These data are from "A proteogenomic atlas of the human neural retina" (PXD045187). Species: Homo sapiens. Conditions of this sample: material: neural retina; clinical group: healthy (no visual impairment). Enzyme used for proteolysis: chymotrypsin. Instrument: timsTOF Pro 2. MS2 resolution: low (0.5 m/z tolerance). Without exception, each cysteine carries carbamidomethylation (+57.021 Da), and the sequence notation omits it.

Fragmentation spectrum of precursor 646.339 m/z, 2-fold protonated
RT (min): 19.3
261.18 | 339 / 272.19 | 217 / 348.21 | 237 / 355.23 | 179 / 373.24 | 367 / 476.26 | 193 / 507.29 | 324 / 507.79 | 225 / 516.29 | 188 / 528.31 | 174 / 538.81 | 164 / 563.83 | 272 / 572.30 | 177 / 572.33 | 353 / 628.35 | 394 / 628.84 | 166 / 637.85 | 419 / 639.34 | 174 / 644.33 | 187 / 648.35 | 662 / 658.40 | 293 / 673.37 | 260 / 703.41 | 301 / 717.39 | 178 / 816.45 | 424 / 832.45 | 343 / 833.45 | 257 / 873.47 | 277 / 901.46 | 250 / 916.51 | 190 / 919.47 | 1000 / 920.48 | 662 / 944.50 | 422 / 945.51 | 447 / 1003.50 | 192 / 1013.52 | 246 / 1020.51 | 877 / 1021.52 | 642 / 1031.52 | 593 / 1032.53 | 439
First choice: ASLTSEKVQSLE
Est. probability: 0.99
Theoretical neutral mass: 1290.6667 Da | Bond coverage: 8 of 11 | Protein: Microtubule-associated protein 1B (MAP1B, P46821) | Location: 1763-1774 | Measured neutral mass: 1290.663 Da | Termini: one end was not made by the enzyme
Labelled peaks:
- y2, 261.18
- b3, 272.19
- y3, 348.21
- b4-H2O, 355.23
- b4, 373.24
- y4, 476.26
- b10++, 516.29
- y6, 703.41
- b7, 717.39
- b8, 816.45
- y7, 832.45
- y8-H2O, 901.46
- a9, 916.51
- y8, 919.47
- y8 13C, 920.48
- b9, 944.50
- y9-NH3 or a10, 1003.50
- b10-H2O, 1013.52
- y9, 1020.51
- y9 13C, 1021.52
- b10, 1031.52
- b10 13C, 1032.53